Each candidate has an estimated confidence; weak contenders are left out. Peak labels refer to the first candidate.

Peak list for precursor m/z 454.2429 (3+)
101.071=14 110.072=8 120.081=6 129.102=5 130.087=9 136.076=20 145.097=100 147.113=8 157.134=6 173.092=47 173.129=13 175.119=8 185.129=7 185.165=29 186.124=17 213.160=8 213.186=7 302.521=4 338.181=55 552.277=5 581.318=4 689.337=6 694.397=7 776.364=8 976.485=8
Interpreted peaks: 175.119 y1 +R | 338.181 y2 +Y | 552.277 y4 +VD | 689.337 y5 +H | 776.364 y6 +S | 976.485 y8 +SL | 173.092 b2 +TA | 145.097 a2 | 157.134 internal AL-CO | 185.129 internal AL | 185.165 internal LV-CO | 213.160 internal LV | 110.072 H immonium | 136.076 Y immonium
Putative IDs: {"TALVSLSHVDYR": 0.90}
Molecular formula: C60H97N17O19
Precursor error: -5.7 ppm
Cleavages seen: 7 of 11
Order not shown by the fragments: T1-A2, L3-V4, S5-L6, V9-D10

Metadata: The sample is from Microbacterium sp. The sample: strain: HG3. Protein cleavage by trypsin. Data acquired on Q Exactive HF.